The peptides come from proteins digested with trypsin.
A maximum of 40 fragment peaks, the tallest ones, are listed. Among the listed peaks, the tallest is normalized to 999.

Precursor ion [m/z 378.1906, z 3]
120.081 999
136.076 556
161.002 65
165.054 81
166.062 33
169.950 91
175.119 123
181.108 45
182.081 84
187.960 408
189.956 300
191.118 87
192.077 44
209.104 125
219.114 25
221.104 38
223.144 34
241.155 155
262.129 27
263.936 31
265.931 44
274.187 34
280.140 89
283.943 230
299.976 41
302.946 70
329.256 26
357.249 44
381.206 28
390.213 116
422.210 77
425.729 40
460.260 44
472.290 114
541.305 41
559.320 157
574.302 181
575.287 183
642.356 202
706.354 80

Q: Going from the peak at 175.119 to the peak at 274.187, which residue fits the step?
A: Subtraction gives 99.068, which matches the residue mass of valine (V) (99.068).

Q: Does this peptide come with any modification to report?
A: Yes - oxidation on M5.

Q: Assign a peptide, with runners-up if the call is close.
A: {"FAAHM[+15.9949]SPTVR": "very high, 99%"}

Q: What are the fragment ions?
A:
120.081: Imm-F
642.356: y6-CH4SO
559.320: y5
175.119: y1
390.213: y7-CH4SO++
472.290: y4
280.140: internal-AAH
191.118: a2
706.354: y6
422.210: y7++
541.305: y5-H2O
274.187: y2
219.114: b2

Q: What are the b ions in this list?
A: b2.

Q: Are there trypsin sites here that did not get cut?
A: No, none.